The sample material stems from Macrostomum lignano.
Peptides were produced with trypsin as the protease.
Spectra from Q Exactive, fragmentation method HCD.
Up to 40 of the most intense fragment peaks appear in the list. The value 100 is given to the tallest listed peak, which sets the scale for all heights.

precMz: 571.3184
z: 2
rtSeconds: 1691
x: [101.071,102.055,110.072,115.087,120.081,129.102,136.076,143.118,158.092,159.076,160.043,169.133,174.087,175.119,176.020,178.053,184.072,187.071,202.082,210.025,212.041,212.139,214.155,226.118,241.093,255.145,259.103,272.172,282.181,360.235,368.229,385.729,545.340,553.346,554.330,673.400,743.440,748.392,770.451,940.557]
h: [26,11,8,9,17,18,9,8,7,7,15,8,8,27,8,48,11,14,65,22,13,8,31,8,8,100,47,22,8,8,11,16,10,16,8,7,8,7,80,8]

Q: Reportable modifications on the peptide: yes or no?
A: No, none to report.

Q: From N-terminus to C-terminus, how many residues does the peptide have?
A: Length: 11 residues.

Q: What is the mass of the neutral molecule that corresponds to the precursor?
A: 1140.622 Da, from (m/z − 1.00728) × 2.

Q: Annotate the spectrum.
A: 175.119 y1 +R, 545.340 y5, 673.400 y6 +Q, 770.451 y7 +P, 385.729 y7 2+, 940.557 y9 +GL, 202.082 b2 +NS, 259.103 b3 +G, 158.092 y1-NH3, 184.072 b2-H2O, 241.093 b3-H2O, 174.087 a2, 101.071 imm(Q)

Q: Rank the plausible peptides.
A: NSGLPQGTLVR
Estimated confidence: 99%

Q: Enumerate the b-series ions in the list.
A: b2 and b3.